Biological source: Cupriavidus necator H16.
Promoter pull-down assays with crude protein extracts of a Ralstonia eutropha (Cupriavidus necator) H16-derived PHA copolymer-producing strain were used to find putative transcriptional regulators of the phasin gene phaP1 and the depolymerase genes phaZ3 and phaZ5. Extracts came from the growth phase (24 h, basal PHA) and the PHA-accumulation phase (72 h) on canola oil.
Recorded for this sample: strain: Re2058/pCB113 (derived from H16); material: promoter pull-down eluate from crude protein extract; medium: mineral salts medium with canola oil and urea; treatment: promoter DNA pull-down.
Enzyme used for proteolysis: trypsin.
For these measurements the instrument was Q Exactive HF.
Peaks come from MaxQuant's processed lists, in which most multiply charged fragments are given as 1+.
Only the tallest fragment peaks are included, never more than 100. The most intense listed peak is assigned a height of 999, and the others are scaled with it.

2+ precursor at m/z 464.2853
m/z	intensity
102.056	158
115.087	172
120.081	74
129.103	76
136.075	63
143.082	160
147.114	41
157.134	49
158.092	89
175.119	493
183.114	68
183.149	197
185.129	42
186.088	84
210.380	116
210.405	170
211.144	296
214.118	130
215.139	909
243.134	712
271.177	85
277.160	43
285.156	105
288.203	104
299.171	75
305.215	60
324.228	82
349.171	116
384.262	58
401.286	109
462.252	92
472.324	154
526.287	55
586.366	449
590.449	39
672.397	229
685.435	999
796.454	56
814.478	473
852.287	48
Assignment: IEVNALLR (prob. 99%)
Formula: C41H74N12O12
Calculated mass: 926.5549 Da
Mass error: +1.2 ppm
Bonds covered: 7 of 7
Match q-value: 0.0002
Protein: Hypothetical secreted protein containing a LysM domain (H16_B2196, Q0JZ46)
Residues: 534-541
Organism: Cupriavidus necator
Measured neutral mass: 926.556 Da
Peak annotations: 685.435 [y6], 215.139 [a2], 243.134 [b2], 175.119 [y1], 814.478 [y7], 586.366 [y5], 102.056 [immonium E], 472.324 [y4], 214.118 [VN internal], 401.286 [y3], 285.156 [VNA internal], 288.203 [y2], 158.092 [y1-NH3], 271.177 [y2-NH3], 186.088 [NA internal], 299.171 [NAL internal], 384.262 [y3-NH3], 157.134 [AL-CO internal], 185.129 [AL internal]